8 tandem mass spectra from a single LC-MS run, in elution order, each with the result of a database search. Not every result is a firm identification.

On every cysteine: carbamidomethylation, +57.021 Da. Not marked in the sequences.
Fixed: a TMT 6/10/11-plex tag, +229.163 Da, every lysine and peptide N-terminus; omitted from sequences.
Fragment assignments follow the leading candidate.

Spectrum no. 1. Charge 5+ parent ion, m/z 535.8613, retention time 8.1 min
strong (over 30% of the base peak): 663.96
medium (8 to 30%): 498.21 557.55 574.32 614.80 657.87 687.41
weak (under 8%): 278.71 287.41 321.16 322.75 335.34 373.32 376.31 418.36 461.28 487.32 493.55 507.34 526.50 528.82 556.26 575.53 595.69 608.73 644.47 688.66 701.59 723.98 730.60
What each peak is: y14^3 663.96, y13^3 614.80, y11^3 557.55, b3 574.32, b4 687.41, y14-H2O^3 657.87, b3-H2O 556.26, y3 644.47, y4^2 373.32, b2 487.32, y1 376.31, y2 507.34
Sequence: EQSIFGDHRDEEEETHMK
Conf.: almost certain, 99%
Modifications: only the fixed ones; Share of listed intensity explained: 77%; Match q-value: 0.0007

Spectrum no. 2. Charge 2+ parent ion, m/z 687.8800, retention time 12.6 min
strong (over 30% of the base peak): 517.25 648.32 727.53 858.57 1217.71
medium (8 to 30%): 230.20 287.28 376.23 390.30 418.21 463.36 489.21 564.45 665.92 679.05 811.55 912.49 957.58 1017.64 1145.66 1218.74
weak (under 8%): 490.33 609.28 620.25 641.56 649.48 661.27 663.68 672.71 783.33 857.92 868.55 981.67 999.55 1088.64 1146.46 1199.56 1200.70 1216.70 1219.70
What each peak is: y5 858.57, y4 727.53, b3 517.25, b4 648.32, y3 564.45, y6 957.58, b2 418.21, b5 811.55, parent-H2O^2 679.05, y2 463.36, b6 912.49, y1 376.23, b1 287.28, a2 390.30, a3 489.21, y7 1088.64, b7 999.55, b4 M+1 649.48, b7-H2O 981.67
Sequence: GMVMYTSK
Conf.: almost certain, 99%
Modifications: only the fixed ones; Share of listed intensity explained: 60%; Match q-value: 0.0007

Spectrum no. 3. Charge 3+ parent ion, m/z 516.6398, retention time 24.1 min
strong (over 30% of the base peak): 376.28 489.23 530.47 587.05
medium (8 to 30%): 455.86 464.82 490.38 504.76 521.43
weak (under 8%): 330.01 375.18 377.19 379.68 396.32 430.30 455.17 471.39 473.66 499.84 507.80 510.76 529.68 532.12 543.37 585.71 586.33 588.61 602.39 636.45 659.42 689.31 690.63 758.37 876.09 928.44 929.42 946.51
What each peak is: b10^2 587.05, b9^2 530.47, y2 489.23, y1 376.28, b9-H2O^2 521.43, b8-H2O^2 464.82, y2 M+1 490.38, parent-H2O^3 510.76, b7^2 430.30, b8-H2O 928.44, y1 M+1 377.19, b6^2 379.68, b5 659.42, y3 602.39, y4 689.31, b6 758.37, b8-H2O M+1 929.42
Sequence: GDAGEVTSLLK
Conf.: almost certain, 99%
Modifications: only the fixed ones; Share of listed intensity explained: 84%; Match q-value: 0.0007

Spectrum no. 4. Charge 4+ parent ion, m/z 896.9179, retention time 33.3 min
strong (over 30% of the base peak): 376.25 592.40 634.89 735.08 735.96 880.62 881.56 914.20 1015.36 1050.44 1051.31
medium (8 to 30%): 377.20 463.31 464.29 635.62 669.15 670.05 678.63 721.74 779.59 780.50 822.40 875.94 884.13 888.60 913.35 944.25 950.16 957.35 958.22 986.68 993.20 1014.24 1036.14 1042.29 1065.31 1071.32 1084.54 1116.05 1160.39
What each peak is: y7 or y17^2 1050.44, b15^2 880.62, y1 376.25, b10^2 634.89, y3 592.40, y14^2 913.35, b17^2 or y15^2 957.35, y2 463.31, b13^2 779.59, y5 822.40
Sequence: SLSQTSSYNASMADSPGEESFEDLTEESK
Conf.: highly likely, 90%
Modifications: only the fixed ones; Share of listed intensity explained: 31%; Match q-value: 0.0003

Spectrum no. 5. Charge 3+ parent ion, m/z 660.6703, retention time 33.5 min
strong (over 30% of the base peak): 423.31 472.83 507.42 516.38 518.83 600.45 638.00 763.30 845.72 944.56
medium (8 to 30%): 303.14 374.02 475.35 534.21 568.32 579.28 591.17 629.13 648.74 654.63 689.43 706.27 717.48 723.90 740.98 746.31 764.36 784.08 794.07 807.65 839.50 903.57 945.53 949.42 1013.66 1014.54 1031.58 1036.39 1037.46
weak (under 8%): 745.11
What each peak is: y7 763.30, b9-H2O^2 600.45, b7^2 472.83, b10^2 638.00, b7 944.56, b8^2 516.38, b6^2 423.31, y9^2 518.83, b8-H2O^2 507.42, y6 706.27, y9 1036.39, b5 or y14^2 746.31, y8 949.42, y8^2 475.35, y7 M+1 764.36, y5 591.17, b8 1031.58, y10^2 568.32, b7 M+1 945.53, b15^2 903.57, b14^2 839.50, y4 534.21, b12^2 723.90, b4 689.43, y9 M+1 1037.46, y2 303.14, parent-H2O^3 654.63, y7-H2O 745.11
Sequence: IFQAGVVSWGDGCAQR
Conf.: almost certain, 99%
Modifications: only the fixed ones; Share of listed intensity explained: 79%; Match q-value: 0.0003

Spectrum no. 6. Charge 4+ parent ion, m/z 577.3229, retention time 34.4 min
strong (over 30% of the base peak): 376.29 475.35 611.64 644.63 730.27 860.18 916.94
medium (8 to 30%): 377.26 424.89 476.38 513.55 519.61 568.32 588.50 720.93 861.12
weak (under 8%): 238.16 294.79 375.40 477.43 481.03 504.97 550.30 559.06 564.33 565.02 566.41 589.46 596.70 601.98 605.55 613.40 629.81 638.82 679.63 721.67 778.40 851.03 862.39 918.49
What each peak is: b12^2 860.18, b13^2 916.94, y1 376.29, y2 475.35, b10^2 730.27, y5^2 424.89, y3 588.50, y12^3 568.32, y1 M+1 377.26, b10-H2O^2 720.93, y2 M+1 476.38, b9^2 679.63, y3^2 294.79, b3 605.55, y2^2 238.16, y3 M+1 589.46
Sequence: VIYHLDEEETPYLVK
Conf.: almost certain, 99%
Modifications: only the fixed ones; Share of listed intensity explained: 55%; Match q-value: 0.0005

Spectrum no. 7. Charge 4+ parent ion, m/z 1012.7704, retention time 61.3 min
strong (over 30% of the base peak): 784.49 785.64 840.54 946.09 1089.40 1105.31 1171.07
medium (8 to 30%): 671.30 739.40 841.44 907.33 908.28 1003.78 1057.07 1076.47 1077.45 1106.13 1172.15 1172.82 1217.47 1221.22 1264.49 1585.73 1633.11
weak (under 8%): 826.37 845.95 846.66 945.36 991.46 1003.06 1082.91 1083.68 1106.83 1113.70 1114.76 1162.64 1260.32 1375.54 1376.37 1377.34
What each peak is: b6 784.49, y20^2 1171.07, b6 M+1 785.64, y19^2 1105.31, y14^2 840.54, b5 671.30, y29^2 1633.11, y18^2 1076.47, y16^2 945.36, y17^2 1003.06
Sequence: EAVAALPPDVTTQSVMGFDPLPPSDTIYSYVRPER
Conf.: about even, 60%
Also possible: other - about even, 40%

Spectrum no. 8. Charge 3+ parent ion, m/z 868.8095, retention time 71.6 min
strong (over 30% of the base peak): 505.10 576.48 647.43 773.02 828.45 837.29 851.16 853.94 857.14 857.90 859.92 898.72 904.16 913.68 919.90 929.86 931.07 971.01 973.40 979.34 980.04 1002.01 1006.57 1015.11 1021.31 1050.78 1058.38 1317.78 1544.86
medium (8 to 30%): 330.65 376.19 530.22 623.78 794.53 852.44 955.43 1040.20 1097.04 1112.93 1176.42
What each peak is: b18^2 1015.11, b11 1317.78, b13 1544.86, b16^2 929.86, y3 576.48, b6-H2O 828.45, b13^2 773.02, y4 647.43, b19^2 1050.78, y1 376.19, b10^2 623.78
Sequence: MGIDISVLMGANIANEVAAEK
Conf.: highly likely, 90%
Modifications: only the fixed ones; Share of listed intensity explained: 31%; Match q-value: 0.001

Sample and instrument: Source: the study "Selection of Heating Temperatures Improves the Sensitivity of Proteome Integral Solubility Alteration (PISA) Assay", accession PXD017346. Sample origin: Homo sapiens. The study evaluates how the choice of heating temperatures affects the sensitivity of the proteome integral solubility alteration (PISA) thermal shift assay. Human cell line lysate was treated with a ligand (here 10 mM NAD) or control, heated at selected temperatures (52 and 54 °C), and the soluble fractions were compared by TMT-based quantitative proteomics. The sample: material: cell line lysate. The proteins had been digested by trypsin. Note that the data were acquired on Orbitrap Fusion with CID fragmentation. Low-resolution MS/MS; allow 0.5 m/z on fragment masses.